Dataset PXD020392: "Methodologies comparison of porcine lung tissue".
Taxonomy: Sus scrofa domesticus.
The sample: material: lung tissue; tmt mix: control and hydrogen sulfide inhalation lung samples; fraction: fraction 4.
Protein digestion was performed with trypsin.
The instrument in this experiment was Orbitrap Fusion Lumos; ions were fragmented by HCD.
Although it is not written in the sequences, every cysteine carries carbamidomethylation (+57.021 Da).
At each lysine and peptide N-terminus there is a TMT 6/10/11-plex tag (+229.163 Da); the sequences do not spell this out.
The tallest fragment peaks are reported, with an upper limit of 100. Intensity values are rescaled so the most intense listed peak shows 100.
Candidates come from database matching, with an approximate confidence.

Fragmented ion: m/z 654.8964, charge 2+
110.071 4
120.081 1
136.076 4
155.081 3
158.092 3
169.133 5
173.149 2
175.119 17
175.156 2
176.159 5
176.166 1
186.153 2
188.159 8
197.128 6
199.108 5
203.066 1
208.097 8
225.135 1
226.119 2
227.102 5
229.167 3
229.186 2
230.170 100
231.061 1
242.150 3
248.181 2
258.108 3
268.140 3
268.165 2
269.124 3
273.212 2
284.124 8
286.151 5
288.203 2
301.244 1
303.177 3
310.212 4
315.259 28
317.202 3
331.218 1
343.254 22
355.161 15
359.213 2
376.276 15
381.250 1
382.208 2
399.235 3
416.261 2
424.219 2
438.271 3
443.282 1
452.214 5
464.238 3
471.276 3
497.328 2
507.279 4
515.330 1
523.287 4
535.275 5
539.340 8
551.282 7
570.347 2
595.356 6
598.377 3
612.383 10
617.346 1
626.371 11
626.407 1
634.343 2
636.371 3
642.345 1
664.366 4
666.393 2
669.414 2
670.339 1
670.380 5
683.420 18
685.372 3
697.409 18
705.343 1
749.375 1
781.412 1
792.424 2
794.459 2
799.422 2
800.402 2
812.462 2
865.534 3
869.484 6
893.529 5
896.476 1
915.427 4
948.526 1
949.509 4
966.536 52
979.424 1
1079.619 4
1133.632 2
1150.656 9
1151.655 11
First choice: LPGEAPVIQR
Conf.: very strong, 99%
Modified residues: only the fixed ones; Elemental formula: C56[13C]4H102N15[15N]O16; Share of listed intensity explained: 65%; Precursor neutral mass: 1307.778 Da; Residues the ladder does not order: none
Fragment assignments: 230.17 = intact tag; 966.54 = y9; 315.26 = a1; 343.25 = b1; 683.42 = y6; 697.41 = b5; 175.12 = y1; 355.16 = internal-PGEA; 626.37 = b4; 612.38 = y5; 284.12 = internal-PGE; 551.28 = internal-PGEAPV; 869.48 = y8; 595.36 = y5-NH3; 893.53 = b7; 286.15 = y2-NH3; 452.21 = internal-PGEAP; 949.51 = y9-NH3; 310.21 = internal-PVI; 303.18 = y2; 158.09 = y1-NH3; 399.24 = y3-NH3; 865.53 = a7; 438.27 = internal-PVIQ; 258.11 = internal-GEA; 598.38 = a4; 416.26 = y3; 268.17 = internal-APV; 794.46 = b6; 812.46 = y7; 497.33 = b3; 666.39 = y6-NH3; 669.41 = a5; 948.53 = y9-H2O; 515.33 = y4; 381.25 = internal-APVI